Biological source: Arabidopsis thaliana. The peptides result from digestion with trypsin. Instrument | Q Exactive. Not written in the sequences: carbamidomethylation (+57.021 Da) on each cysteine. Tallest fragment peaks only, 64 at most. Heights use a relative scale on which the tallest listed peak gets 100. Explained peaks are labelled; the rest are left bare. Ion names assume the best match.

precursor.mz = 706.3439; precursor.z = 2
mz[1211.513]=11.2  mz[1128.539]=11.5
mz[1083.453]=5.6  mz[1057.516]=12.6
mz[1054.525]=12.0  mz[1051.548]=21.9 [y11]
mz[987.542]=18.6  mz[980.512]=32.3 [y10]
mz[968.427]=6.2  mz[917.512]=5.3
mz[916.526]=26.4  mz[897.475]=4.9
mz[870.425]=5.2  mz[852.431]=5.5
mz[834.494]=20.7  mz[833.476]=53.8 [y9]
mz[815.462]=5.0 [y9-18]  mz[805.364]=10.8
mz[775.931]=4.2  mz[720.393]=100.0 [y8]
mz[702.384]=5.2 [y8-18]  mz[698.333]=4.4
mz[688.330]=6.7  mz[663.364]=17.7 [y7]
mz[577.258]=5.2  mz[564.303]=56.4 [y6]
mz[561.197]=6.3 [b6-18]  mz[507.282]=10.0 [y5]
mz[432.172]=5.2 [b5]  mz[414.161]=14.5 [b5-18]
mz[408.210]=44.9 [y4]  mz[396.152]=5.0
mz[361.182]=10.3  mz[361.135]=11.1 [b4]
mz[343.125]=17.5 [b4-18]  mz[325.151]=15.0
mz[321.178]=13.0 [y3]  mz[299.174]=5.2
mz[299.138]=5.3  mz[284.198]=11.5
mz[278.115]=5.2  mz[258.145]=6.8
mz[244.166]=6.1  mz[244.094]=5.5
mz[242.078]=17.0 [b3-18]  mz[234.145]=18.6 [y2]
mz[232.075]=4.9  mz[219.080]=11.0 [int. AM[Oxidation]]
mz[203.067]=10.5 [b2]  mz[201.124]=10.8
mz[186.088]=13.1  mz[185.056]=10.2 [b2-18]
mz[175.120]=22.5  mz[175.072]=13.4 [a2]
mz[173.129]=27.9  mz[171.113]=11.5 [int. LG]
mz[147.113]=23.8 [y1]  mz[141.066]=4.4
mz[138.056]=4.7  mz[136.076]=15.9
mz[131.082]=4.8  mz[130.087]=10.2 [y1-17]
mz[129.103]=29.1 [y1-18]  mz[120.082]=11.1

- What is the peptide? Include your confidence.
  DSGTAM[Oxidation]LGVGVSSSK
Assignment confidence: 99%
Not ruled out: none in contention

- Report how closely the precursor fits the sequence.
  The calculated m/z comes out at 706.3403, for an error of +5.1 ppm.

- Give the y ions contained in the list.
  y1, y2, y3, y4, y5, y6, y7, y8, y9, y10 and y11.

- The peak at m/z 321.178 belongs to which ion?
  m/z 321.178, ion y3, the last 3 residues (SSK), charge 1+.